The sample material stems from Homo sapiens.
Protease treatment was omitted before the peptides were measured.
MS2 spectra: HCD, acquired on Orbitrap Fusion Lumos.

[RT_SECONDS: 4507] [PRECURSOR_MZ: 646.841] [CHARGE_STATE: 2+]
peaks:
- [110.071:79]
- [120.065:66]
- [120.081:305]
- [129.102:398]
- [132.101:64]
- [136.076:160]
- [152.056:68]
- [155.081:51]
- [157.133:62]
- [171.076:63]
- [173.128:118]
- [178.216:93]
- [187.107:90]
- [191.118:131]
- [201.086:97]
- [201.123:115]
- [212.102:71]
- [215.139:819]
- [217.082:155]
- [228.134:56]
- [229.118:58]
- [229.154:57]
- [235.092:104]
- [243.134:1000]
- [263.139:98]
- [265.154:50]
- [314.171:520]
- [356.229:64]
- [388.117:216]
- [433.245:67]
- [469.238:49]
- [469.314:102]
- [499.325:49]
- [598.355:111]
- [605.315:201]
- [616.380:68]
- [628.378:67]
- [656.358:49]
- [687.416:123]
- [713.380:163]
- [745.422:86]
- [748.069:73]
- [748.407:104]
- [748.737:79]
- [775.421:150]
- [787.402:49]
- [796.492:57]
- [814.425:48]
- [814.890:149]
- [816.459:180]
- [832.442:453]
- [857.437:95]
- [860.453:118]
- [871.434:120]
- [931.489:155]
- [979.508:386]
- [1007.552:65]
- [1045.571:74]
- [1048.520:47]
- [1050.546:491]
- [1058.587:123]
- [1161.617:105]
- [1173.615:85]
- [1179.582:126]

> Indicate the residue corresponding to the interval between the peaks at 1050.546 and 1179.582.
Spacing 129.036 -> glutamate (E), residue mass 129.043.

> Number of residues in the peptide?
It has 12 residues.

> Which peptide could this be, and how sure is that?
#1 LEAFGGLKLEDT (near certain, 99%)

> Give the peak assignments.
  120.07 y(1)
  235.09 y(2)
  605.32 y(5)
  775.42 y(7)
  832.44 y(8)
  979.51 y(9)
  1050.55 y(10)
  1179.58 y(11)
  243.13 b(2)
  314.17 b(3)
  816.46 b(8)
  1058.59 b(10)
  1173.62 b(11)
  217.08 y(2)-H2O
  814.43 y(8)-H2O
  215.14 a(2)
  201.09 EA internal
  228.13 GGL internal
  356.23 GGLK internal
  120.08 F immonium

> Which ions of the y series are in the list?
y1, y2, y5, y7, y8, y9, y10 and y11.

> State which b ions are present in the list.
b2, b3, b8, b10 and b11.